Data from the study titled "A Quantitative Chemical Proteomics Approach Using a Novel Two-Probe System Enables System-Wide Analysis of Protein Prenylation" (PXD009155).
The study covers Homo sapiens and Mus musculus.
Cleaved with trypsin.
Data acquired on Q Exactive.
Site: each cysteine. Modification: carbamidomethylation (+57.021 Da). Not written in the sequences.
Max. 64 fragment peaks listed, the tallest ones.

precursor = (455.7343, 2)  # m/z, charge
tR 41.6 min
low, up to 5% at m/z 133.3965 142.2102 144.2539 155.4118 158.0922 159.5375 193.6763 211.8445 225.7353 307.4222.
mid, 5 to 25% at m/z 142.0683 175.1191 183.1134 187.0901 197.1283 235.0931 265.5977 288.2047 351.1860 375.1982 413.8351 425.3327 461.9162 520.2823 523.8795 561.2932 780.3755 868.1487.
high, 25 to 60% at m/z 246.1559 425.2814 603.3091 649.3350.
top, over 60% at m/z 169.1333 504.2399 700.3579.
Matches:
#1 (-17.03)-QVPVEEAR - 99%
Modified residues: cyclisation to pyroglutamate on the N-terminus
Elemental formula: C39H63N11O14
Theoretical neutral mass: 909.4556 Da
Error: -1.7 ppm
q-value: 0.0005
Protein: Ras-related protein Ral-B (RALB, P11234)
Organism: Homo sapiens
Stretches of unproven order: Q1-V2
Ion assignments:
| m/z | ion |
|---|---|
| 175.12 | y1 |
| 246.16 | y2 |
| 375.20 | y3 |
| 504.24 | y4 |
| 603.31 | y5 |
| 700.36 | y6 |
| 158.09 | y1-NH3 |
| 183.11 | a2 |
| 169.13 | internal-VP-CO |
| 197.13 | internal-VP |